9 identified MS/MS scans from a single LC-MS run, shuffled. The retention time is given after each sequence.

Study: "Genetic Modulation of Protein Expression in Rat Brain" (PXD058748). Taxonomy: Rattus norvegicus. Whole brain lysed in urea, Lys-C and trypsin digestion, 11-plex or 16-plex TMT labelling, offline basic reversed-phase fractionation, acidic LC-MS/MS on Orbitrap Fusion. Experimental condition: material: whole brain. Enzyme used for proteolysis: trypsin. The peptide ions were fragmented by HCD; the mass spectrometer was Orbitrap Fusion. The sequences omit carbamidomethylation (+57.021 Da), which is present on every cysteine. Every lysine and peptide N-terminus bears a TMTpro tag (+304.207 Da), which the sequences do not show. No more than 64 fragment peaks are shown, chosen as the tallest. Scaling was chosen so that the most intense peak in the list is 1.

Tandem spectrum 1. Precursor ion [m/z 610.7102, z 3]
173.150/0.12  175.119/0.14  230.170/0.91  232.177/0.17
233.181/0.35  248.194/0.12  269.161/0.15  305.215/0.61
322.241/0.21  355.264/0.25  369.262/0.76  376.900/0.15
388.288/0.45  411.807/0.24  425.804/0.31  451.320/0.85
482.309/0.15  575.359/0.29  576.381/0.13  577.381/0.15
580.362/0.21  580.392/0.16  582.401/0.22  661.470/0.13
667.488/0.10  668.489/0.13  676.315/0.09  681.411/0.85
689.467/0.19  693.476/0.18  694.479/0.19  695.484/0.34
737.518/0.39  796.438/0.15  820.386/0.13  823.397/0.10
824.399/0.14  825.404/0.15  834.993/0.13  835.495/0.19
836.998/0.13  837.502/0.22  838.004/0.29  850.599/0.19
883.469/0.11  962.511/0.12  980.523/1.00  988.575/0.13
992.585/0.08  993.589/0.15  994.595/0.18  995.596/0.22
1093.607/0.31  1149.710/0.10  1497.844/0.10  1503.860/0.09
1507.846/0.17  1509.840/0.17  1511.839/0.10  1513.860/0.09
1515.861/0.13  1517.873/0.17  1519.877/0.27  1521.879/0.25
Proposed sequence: KLPSDTEK (secure)
Peak labels:
980.523  y6
451.320  y1
681.411  y3
369.262  b1^2
305.215  tag ion
737.518  b1
425.804  b2^2
1093.607  y7
575.359  b5^2
580.362  y2
850.599  b2
796.438  y4
962.511  y6-H2O
883.469  y5
1149.710  b5
Recorded at 23.4 min

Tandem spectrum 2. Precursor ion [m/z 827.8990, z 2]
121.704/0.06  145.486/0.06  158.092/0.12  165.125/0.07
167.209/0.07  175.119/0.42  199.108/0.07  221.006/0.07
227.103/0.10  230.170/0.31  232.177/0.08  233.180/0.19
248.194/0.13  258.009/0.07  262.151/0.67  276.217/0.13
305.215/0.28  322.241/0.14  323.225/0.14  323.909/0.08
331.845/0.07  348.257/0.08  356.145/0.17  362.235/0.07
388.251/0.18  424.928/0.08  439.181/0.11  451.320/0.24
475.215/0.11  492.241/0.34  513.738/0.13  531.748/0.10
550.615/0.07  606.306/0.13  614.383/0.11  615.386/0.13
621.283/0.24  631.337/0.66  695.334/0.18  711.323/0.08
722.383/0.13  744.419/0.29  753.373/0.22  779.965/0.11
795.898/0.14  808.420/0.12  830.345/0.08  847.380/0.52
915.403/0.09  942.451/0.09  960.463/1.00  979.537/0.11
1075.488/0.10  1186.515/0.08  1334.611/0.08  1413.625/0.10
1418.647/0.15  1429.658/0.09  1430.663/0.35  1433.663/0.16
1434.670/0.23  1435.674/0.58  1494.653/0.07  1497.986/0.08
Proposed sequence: M[+15.9949]QDIPEETESR (secure)
Peak labels:
960.463  y8
262.151  y2
631.337  b3-CH4SO
847.380  y7
175.119  y1
492.241  y4
744.419  b4-CH4SO
305.215  tag ion
621.283  y5
695.334  b3
356.145  internal-PEE
795.898  precursor-CH4SO^2
808.420  b4
158.092  y1-NH3
475.215  y4-NH3
1075.488  y9
942.451  y8-H2O
1186.515  y10-NH3
Recorded at 13.5 min

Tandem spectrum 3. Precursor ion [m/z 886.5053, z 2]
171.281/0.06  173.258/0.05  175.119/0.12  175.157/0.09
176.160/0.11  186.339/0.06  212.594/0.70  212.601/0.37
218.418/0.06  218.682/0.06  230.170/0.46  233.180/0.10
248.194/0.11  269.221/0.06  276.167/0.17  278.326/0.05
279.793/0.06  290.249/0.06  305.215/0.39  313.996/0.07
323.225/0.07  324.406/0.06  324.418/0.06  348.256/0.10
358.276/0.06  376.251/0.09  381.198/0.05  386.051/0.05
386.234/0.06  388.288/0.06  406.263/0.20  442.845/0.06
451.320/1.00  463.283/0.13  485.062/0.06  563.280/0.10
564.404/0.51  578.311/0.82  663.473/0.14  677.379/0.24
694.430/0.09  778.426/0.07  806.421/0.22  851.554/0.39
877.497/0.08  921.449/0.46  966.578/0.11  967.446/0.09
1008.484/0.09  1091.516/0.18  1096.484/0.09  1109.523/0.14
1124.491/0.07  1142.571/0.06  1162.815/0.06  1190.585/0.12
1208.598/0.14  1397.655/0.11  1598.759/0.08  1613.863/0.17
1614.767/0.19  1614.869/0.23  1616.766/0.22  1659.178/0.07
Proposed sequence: TGDVEDSTVLK (secure)
Peak labels:
451.320  y1
578.311  b3
564.404  y2
921.449  b6
305.215  tag ion
851.554  y5
677.379  b4
806.421  b5
406.263  b1
1091.516  b8-H2O
1109.523  b8
663.473  y3
1208.598  b9
463.283  b2
1190.585  b9-H2O
966.578  y6
1008.484  b7
877.497  precursor-H2O^2
778.426  a5
Recorded at 41.6 min

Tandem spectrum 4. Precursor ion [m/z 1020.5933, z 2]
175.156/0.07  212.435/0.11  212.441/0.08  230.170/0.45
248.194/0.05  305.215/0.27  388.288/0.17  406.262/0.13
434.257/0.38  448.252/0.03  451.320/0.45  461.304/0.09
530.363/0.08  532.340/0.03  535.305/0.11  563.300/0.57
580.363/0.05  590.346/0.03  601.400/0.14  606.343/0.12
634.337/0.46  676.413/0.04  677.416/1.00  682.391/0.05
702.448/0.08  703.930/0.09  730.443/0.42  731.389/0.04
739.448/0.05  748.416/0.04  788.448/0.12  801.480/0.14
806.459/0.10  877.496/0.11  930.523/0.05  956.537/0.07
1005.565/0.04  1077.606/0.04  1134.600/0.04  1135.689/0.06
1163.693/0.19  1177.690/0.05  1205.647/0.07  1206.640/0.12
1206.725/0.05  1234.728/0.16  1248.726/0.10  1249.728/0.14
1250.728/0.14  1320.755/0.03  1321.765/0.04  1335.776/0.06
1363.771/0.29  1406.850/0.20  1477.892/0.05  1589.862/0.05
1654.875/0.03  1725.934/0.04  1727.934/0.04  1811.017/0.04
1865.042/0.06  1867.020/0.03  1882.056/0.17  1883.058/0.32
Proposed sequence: EEAPKAEPEK (secure)
Peak labels:
677.416  y3
563.300  b2
634.337  b3
451.320  y1
730.443  y8-H2O^2
434.257  b1
1363.771  b7
305.215  tag ion
1406.850  y7
1163.693  b5
1234.728  b6
601.400  internal-APK
406.262  a1
606.343  a3
788.448  y4-H2O
535.305  a2
877.496  y5
806.459  y4
703.930  y7^2
530.363  internal-PK
956.537  internal-PKAEPE
1335.776  a7
739.448  y8^2
580.363  y2
682.391  b7^2
1589.862  b9
1477.892  y8
731.389  b4
Recorded at 16.9 min

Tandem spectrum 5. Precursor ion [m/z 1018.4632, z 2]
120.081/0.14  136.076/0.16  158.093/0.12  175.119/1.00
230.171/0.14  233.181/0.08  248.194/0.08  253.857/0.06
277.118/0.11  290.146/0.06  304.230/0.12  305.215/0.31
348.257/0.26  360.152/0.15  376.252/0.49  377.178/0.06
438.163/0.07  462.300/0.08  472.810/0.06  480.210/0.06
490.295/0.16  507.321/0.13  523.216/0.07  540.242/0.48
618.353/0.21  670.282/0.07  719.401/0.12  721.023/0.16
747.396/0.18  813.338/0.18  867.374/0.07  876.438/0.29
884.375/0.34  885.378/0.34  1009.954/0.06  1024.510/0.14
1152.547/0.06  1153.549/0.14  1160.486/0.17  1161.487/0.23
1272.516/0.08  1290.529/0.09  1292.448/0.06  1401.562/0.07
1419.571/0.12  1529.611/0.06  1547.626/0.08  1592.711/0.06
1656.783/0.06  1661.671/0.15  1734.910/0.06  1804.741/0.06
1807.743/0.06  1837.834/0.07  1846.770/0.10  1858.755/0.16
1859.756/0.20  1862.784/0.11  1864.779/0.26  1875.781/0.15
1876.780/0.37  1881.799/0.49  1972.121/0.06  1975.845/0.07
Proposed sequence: ANQEEFEAGSEYSDR (secure)
Peak labels:
175.119  y1
376.252  b1
540.242  y4
885.378  y8 isotope
884.375  y8
305.215  tag ion
876.438  b5
348.257  a1
1161.487  y10 isotope
618.353  b3
813.338  y7
747.396  b4
1160.486  y10
490.295  b2
136.076  immonium Y
360.152  y3-NH3
120.081  immonium F
158.093  y1-NH3
719.401  a4
277.118  internal-EF
462.300  a2
523.216  y4-NH3
1152.547  b7
377.178  y3
1009.954  precursor-NH3^2
1529.611  y13-NH3
290.146  y2
Recorded at 22.2 min

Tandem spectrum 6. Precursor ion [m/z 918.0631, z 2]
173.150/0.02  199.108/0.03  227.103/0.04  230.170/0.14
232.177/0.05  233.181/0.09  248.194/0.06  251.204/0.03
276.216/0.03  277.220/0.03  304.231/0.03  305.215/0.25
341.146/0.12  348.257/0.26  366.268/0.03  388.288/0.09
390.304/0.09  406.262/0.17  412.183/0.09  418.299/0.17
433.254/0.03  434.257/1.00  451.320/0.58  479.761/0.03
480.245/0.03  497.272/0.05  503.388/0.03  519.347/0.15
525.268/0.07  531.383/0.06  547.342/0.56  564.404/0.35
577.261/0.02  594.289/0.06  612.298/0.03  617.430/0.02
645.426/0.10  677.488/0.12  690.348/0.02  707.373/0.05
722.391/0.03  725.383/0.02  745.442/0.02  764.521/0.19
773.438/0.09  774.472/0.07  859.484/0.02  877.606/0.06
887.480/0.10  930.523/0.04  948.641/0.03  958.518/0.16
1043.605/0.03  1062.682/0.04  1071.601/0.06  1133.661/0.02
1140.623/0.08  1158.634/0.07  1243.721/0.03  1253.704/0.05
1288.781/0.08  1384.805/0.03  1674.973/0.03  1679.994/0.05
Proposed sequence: ELPENALSILK (secure)
Peak labels:
434.257  b1
451.320  y1
547.342  b2
564.404  y2
305.215  tag ion
764.521  y4
406.262  a1
958.518  b6
519.347  a2
341.146  internal-PEN
677.488  y3
887.480  b5
773.438  b4
412.183  internal-PENA
1140.623  b8-H2O
1288.781  y9
1158.634  b8
525.268  internal-PENAL
877.606  y5
1071.601  b7
1253.704  b9-H2O
1062.682  y7
227.103  internal-PE
930.523  a6
1043.605  a7
948.641  y6
612.298  internal-PENALS
199.108  internal-PE-CO
1384.805  b10
745.442  a4
859.484  a5
Recorded at 75.6 min

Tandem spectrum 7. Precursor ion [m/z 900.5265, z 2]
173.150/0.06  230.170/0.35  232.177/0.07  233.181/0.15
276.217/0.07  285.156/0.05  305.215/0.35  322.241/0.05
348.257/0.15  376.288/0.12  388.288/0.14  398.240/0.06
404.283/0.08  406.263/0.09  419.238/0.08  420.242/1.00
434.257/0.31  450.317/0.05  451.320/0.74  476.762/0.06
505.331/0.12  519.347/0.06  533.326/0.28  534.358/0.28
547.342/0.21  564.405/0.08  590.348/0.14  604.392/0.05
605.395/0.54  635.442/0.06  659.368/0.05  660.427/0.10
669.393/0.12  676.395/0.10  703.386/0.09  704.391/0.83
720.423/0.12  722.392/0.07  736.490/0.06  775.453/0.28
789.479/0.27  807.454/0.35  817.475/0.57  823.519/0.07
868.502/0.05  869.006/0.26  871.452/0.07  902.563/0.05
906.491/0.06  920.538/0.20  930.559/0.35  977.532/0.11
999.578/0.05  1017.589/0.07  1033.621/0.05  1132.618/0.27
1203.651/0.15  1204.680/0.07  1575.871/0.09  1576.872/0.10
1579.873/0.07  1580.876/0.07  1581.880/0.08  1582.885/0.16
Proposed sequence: EIIDMASTALK (secure)
Peak labels:
451.320  y1
305.215  tag ion
434.257  b1
775.453  b4
547.342  b2
977.532  b6
660.427  b3
406.263  a1
564.405  y2
823.519  y5
635.442  y3
906.491  b5
519.347  a2
736.490  y4
Recorded at 71.7 min

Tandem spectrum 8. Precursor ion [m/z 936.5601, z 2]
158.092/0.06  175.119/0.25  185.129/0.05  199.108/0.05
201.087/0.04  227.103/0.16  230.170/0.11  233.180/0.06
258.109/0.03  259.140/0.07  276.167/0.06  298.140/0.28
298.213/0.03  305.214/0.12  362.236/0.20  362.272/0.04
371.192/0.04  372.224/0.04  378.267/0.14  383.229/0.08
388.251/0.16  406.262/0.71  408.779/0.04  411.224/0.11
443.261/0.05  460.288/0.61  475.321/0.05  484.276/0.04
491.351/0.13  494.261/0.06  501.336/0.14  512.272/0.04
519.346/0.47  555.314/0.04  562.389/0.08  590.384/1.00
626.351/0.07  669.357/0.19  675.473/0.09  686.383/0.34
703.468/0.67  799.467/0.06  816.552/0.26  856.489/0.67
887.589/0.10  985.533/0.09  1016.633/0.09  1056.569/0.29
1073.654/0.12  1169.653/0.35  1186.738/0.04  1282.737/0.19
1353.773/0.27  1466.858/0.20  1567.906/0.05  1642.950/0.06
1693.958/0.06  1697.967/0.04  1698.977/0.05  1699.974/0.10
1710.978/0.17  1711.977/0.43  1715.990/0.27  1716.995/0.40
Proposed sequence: TIAIIAEGIPEALTR (probable); TLAIIAEGIPEALTR (outside chance)
Peak labels (first sequence):
590.384  b3
406.262  b1
703.468  b4
856.489  y8
460.288  y4
519.346  b2
1169.653  y11
686.383  y6
1056.569  y10
298.140  internal-PEA
1353.773  y13
816.552  b5
175.119  y1
1466.858  y14
669.357  y6-NH3
1282.737  y12
227.103  internal-PE
378.267  a1
501.336  b2-H2O
491.351  a2
1073.654  b8
305.214  tag ion
411.224  internal-IPEA
887.589  b6
985.533  y9
675.473  a4
1016.633  b7
562.389  a3
259.140  y2-NH3
276.167  y2
158.092  y1-NH3
799.467  y7
199.108  internal-PE-CO
185.129  internal-IA
443.261  y4-NH3
512.272  internal-PEALT
1186.738  b9
371.192  internal-IAEG
201.087  internal-AE
372.224  y3-NH3
298.213  internal-IAI
258.109  internal-AEG
Recorded at 83.4 min

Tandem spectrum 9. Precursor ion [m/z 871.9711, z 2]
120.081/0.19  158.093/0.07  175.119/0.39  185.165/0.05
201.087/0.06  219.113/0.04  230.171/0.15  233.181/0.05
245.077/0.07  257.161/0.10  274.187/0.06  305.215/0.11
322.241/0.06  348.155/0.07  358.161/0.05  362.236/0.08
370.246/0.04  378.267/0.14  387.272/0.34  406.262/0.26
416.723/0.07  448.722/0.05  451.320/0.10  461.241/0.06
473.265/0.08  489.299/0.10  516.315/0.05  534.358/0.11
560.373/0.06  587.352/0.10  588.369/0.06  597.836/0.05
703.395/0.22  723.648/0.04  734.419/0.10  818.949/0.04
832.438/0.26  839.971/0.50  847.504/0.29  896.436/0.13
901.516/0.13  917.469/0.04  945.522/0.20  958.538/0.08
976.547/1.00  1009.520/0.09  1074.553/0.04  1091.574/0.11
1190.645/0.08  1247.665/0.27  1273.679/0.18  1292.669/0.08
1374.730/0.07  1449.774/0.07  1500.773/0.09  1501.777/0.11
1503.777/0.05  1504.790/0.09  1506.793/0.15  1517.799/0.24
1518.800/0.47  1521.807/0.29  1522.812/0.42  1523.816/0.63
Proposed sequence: TM[+15.9949]VDELFAEIVR (secure)
Peak labels:
976.547  y8
839.971  precursor-CH4SO^2
175.119  y1
387.272  y3
847.504  y7
832.438  b5-CH4SO
406.262  b1
703.395  b4-CH4SO
945.522  b6-CH4SO
120.081  immonium F
1273.679  y11-CH4SO
378.267  a1
896.436  b5
305.215  tag ion
1091.574  y9
734.419  y6
587.352  y5
489.299  b2-CH4SO
257.161  y2-NH3
1009.520  b6
958.538  y8-H2O
1190.645  y10
1292.669  b9-CH4SO
158.093  y1-NH3
348.155  internal-FAE
588.369  b3-CH4SO
274.187  y2
461.241  internal-ELFA
516.315  y4
358.161  internal-DEL
370.246  y3-NH3
1074.553  y9-NH3
Recorded at 82.4 min